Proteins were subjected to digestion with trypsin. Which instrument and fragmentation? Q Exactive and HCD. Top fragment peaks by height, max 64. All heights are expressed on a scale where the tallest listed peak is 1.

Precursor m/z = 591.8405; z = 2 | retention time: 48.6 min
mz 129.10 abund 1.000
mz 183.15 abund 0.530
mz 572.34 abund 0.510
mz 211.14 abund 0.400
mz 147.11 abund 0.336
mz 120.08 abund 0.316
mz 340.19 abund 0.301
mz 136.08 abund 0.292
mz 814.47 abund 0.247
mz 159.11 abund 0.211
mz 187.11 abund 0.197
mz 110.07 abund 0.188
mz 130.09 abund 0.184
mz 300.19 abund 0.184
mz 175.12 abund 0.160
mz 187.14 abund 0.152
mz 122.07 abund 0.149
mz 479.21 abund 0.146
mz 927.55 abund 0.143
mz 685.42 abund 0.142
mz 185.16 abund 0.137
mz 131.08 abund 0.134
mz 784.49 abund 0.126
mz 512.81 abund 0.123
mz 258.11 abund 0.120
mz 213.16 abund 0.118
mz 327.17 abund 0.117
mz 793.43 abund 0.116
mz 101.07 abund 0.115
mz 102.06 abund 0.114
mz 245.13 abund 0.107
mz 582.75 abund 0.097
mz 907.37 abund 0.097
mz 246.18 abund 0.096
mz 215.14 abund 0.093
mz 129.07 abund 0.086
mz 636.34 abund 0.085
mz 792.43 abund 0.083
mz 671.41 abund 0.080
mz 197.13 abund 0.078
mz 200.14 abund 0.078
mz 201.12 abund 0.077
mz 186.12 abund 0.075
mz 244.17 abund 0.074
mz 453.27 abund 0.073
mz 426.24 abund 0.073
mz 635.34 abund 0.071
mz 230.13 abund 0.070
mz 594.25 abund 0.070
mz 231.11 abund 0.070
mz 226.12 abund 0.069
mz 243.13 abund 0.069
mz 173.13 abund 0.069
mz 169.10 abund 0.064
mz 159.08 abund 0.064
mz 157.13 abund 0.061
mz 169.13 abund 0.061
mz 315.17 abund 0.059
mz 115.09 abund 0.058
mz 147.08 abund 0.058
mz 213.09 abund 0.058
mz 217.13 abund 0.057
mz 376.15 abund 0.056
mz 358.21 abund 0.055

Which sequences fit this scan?
SAPLEIPTQVK
Reliability: secure

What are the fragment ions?
101.07 [Imm-Q] | 102.06 [Imm-E] | 129.10 [y1-H2O] | 130.09 [y1-NH3] | 131.08 [a2] | 147.11 [y1] | 159.08 [b2] | 246.18 [y2] | 327.17 [int PTQ] | 340.19 [int PLE] | 426.24 [int PTQV] | 453.27 [int PLEI] | 512.81 [y9 2+] | 572.34 [y5] | 685.42 [y6] | 814.47 [y7] | 927.55 [y8]

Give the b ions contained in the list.
b2.

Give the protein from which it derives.
Hyrax (hyx, Q9VHI1), residues 111 to 121.